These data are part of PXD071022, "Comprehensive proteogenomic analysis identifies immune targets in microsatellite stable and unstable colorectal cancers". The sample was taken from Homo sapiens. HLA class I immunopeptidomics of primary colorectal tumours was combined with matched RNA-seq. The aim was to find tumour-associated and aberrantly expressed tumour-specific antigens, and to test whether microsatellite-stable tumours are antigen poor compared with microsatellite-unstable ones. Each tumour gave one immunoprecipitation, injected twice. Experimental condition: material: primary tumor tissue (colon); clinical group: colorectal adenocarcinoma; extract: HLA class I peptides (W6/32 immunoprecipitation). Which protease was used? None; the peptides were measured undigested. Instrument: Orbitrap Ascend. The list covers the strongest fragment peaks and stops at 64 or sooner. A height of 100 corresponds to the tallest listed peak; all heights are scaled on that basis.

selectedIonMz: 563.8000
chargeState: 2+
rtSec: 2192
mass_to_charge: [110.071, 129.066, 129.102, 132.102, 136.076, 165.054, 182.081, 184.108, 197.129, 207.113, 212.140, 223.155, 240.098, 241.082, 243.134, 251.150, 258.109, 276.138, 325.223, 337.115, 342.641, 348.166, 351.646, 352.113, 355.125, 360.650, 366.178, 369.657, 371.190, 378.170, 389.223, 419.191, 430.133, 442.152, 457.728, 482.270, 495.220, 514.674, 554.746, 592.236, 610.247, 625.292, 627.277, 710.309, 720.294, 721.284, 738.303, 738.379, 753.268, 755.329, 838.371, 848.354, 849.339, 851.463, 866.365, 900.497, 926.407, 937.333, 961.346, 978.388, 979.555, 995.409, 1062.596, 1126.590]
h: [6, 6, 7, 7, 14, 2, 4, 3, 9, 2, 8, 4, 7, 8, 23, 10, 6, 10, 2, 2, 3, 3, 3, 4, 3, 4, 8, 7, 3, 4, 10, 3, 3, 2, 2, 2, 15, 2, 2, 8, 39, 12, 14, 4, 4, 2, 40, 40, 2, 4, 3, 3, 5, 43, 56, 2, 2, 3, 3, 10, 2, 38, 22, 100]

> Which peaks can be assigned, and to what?
precursor = 1126.590; y7 = 851.463; y6 = 738.379; imm Y = 136.076; y5 = 625.292; b3 = 389.223; b2 = 276.138; b2-CH4SO = 212.140; y1 = 182.081; b3-CH4SO = 325.223; y8 = 979.555

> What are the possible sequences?
M(ox)KILTERGY
Probability correct: 0.99

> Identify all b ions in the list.
b2 and b3.